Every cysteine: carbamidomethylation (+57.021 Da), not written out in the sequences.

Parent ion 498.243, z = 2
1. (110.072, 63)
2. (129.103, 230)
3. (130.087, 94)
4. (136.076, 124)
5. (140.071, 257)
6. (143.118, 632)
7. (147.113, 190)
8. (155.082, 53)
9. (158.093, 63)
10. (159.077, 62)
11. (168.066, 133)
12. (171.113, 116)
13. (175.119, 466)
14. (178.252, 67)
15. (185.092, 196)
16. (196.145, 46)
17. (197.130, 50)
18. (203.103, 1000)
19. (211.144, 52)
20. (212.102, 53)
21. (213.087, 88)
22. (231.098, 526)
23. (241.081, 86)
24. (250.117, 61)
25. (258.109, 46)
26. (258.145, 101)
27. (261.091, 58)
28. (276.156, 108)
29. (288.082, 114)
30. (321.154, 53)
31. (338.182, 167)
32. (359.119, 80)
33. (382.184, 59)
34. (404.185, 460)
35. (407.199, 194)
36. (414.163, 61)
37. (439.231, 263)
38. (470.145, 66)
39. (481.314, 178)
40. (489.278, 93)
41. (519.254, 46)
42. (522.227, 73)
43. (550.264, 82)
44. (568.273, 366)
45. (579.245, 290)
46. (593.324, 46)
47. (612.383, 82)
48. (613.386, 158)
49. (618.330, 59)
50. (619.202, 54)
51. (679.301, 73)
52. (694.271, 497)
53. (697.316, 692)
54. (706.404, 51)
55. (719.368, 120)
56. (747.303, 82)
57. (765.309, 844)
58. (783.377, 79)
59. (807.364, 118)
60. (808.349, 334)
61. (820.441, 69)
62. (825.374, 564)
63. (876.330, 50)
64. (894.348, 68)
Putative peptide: GLQEETYR
Match confidence: firm, 99%
Competing matches: none found
Molecular formula: C42H66N12O16 | Theoretical neutral mass: 994.4720 Da | Intensity explained: 39% | Observed mass: 994.471 Da | Residues the ladder does not order: G1-L2
Interpreted peaks: 697.32 y5 | 143.12 a2 | 825.37 y6 | 175.12 y1 | 404.19 y6-H2O^2 | 568.27 y4 | 808.35 y6-NH3 | 439.23 y3 | 338.18 y2 | 136.08 immonium Y | 807.36 y6-H2O | 171.11 b2 | 550.26 y4-H2O | 679.30 y5-H2O | 158.09 y1-NH3 | 321.15 y2-NH3

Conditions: The origin of the sample is Moorella thermoacetica ATCC 39073. Conditions of this sample: strain: ATCC 39073. The protease here was trypsin. Setup: Orbitrap Fusion Lumos, HCD.